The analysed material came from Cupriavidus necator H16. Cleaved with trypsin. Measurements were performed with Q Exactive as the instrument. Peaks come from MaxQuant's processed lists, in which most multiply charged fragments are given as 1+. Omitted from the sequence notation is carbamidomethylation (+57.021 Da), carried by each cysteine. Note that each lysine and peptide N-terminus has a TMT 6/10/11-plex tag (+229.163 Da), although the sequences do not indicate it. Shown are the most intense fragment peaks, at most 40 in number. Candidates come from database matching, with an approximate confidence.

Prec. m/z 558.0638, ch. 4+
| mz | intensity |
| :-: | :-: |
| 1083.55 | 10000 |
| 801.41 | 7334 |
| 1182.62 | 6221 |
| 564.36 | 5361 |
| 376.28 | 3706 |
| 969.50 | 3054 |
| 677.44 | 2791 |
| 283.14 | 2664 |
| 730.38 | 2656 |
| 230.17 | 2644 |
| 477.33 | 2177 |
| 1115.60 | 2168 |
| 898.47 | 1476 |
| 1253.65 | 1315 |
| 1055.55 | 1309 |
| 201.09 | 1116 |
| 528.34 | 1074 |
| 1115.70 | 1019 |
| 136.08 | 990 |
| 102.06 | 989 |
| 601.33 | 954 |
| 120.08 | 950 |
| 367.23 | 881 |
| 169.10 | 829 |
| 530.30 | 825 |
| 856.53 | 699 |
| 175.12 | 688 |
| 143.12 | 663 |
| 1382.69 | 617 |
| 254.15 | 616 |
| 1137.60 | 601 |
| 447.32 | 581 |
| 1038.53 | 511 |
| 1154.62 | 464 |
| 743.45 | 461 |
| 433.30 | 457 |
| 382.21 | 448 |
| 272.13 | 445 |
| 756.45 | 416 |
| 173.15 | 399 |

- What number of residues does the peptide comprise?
  Length: 17 residues.

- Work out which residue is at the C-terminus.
  Lysine, i.e. K.

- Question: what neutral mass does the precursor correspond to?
  The neutral mass is 2228.226 Da, from (m/z − 1.00728) × 4.

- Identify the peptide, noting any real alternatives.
  #1 HYAEAPANVAEAVISTK [0.99]

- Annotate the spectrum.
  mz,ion
376.28,y(1)
477.33,y(2)
564.36,y(3)
677.44,y(4)
367.23,b(1)
530.30,b(2)
601.33,b(3)
730.38,b(4)
801.41,b(5)
898.47,b(6)
969.50,b(7)
1083.55,b(8)
1182.62,b(9)
1253.65,b(10)
1382.69,b(11)
1055.55,a(8)
1154.62,a(9)
169.10,internal-AP
201.09,internal-AE
272.13,internal-AEA
283.14,internal-PAN
382.21,internal-PANV
102.06,E immonium
136.08,Y immonium
230.17,whole tag

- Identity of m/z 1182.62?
  The ion b(9) accounts for m/z 1182.62: the first 9 residues (HYAEAPANV), charge 1+.

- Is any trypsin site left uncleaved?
  No site was missed.